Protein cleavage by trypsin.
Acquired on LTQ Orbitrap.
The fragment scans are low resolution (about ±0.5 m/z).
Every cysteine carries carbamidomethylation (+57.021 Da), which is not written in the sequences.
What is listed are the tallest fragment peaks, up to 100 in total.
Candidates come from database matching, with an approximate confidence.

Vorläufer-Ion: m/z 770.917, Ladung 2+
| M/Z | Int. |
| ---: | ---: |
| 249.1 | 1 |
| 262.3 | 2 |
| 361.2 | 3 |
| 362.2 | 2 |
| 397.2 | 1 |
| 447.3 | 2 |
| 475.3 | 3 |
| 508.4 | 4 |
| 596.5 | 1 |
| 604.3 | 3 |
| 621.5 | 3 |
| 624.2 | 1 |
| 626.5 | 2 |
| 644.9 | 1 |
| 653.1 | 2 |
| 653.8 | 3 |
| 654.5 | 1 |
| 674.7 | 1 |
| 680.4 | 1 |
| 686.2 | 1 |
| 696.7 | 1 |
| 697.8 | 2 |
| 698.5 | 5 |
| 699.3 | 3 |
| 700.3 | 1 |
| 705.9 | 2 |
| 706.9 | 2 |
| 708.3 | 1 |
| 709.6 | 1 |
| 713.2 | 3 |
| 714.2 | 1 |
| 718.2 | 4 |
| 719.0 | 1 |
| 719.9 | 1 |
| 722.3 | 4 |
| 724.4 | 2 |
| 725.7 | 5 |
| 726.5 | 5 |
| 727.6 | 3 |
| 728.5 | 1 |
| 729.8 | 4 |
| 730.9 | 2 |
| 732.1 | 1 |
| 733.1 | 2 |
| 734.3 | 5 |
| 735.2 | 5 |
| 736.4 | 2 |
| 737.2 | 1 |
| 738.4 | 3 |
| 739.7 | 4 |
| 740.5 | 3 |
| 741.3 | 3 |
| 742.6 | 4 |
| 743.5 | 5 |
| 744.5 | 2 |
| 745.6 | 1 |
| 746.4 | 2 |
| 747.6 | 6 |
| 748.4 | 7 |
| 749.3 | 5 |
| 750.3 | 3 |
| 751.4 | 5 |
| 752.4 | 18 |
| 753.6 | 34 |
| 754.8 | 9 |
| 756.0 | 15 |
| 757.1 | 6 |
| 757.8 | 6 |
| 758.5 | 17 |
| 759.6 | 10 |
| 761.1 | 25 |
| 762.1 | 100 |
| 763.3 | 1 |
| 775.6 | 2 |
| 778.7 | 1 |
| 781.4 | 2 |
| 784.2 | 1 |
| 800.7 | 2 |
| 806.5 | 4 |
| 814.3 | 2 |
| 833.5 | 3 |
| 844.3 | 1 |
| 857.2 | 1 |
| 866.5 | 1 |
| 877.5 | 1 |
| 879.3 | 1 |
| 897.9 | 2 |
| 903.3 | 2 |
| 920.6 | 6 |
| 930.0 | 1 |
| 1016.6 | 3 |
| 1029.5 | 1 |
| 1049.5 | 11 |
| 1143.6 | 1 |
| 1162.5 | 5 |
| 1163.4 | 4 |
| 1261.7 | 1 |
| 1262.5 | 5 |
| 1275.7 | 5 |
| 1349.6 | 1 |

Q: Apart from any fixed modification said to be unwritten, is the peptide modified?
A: Negative.

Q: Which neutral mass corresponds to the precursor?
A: 1539.819 Da, found by subtracting 1.00728 from the m/z and multiplying the difference by 2.

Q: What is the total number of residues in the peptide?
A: The peptide is 13 residues long.

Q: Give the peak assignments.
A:
- 262.3: y2+
- 475.3: b4-NH3+
- 508.4: y4+
- 706.9: y12++
- 762.1: prec-H2O++
- 806.5: y7+
- 1016.6: b9-NH3+
- 1049.5: y9+
- 1262.5: b11-NH3+
- 1275.7: y11+

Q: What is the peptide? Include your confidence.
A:
#1 QHLIENGQLFVSR | 0.99

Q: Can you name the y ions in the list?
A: y2, y4, y7, y9, y11 and y12.

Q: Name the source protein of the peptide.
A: Translation initiation factor eIF2B subunit alpha (GCN3, P14741), residues 92 to 104.